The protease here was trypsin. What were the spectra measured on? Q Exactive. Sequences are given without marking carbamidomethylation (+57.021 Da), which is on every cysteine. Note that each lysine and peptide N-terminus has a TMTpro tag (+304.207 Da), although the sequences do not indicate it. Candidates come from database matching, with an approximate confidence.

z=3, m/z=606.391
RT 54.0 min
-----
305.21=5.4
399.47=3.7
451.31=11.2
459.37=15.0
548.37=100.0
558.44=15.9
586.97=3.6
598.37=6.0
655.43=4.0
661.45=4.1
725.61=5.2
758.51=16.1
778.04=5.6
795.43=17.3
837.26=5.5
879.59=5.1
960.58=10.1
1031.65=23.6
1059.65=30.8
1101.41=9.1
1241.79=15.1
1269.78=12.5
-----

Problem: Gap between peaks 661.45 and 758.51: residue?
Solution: A gap of 97.06 fits proline (P), residue mass 97.05.

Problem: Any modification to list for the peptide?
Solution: No, there is none to report.

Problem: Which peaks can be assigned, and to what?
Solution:
548.37,y2
661.45,y3
758.51,y4
960.58,b6
1031.65,a7
1059.65,b7
1241.79,a9
1269.78,b9

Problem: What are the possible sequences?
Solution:
1. LRSDIAVPIPK (prob. 98%)

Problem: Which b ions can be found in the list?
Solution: b6, b7 and b9.

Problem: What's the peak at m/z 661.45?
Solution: The peak at m/z 661.45 is assigned to y3, which represents the last 3 residues (IPK), charge 1+.

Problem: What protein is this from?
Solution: Quinone oxidoreductase (CRYZ, Q08257), residues 24 to 34.